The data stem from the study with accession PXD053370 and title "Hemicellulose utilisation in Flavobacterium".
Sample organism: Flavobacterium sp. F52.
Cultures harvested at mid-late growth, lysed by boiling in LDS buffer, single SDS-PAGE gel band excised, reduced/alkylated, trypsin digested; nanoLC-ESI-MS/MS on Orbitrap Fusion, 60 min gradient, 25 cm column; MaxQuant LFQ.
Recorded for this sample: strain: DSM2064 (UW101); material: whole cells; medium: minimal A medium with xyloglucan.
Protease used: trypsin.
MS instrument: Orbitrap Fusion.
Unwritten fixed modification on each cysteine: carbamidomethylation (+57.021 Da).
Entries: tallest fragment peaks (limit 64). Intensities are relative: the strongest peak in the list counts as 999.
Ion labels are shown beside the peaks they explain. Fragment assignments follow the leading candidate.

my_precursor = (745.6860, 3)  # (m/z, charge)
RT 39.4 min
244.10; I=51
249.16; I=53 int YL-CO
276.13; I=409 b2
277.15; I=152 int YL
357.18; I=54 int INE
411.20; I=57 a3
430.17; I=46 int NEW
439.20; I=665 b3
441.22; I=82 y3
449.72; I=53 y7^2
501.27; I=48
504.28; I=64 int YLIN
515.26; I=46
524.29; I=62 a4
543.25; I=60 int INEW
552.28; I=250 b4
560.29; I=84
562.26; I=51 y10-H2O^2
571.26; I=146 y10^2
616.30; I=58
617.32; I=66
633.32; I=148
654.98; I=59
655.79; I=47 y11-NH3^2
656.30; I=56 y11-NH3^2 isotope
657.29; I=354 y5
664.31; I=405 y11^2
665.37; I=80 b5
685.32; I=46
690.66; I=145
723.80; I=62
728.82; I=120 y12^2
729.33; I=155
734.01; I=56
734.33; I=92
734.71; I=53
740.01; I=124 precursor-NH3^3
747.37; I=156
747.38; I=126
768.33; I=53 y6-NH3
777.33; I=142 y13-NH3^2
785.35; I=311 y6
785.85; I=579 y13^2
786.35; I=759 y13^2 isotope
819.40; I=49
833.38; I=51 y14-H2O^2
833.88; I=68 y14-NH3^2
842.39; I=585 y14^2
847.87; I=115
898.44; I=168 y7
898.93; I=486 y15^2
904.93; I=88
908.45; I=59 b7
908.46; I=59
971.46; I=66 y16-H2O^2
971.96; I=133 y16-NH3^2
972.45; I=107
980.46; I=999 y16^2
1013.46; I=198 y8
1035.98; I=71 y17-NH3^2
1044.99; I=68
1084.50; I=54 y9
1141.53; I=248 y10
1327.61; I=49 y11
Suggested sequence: FQYLINEWGADLQSEHER, probability 0.99
PTMs: none
Calculated monoisotopic mass: 2234.0392 Da
Cleavages seen: 13 of 17
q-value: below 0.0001